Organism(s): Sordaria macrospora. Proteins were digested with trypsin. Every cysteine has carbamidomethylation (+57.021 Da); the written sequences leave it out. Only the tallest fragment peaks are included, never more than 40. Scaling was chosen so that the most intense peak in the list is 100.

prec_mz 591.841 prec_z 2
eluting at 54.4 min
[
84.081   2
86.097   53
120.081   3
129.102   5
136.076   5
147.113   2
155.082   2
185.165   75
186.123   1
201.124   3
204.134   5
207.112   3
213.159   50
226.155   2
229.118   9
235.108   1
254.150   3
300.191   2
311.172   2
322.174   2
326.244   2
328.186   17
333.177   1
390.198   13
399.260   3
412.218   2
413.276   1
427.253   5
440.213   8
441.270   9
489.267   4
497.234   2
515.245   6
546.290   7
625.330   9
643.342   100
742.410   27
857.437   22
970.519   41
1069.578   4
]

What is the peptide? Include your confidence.
IVIDVPGVGEGK - 99%

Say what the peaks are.
643.342 = y7, 185.165 = a2, 86.097 = imm. L/I, 213.159 = b2, 970.519 = y10, 742.410 = y8, 857.437 = y9, 328.186 = VID internal, 390.198 = y4, 625.330 = y7-18, 441.270 = b4, 229.118 = ID internal, 440.213 = PGVGE internal, 546.290 = y6, 129.102 = y1-18, 427.253 = VIDV internal, 204.134 = y2, 489.267 = y5, 254.150 = VPG internal, 201.124 = ID-28 internal, 84.081 = imm. K-17, 147.113 = y1, 155.082 = PG internal, 326.244 = b3, 322.174 = y7^2+, 497.234 = PGVGEG internal, 311.172 = PGVG internal, 413.276 = a4, 333.177 = y3, 186.123 = y2-18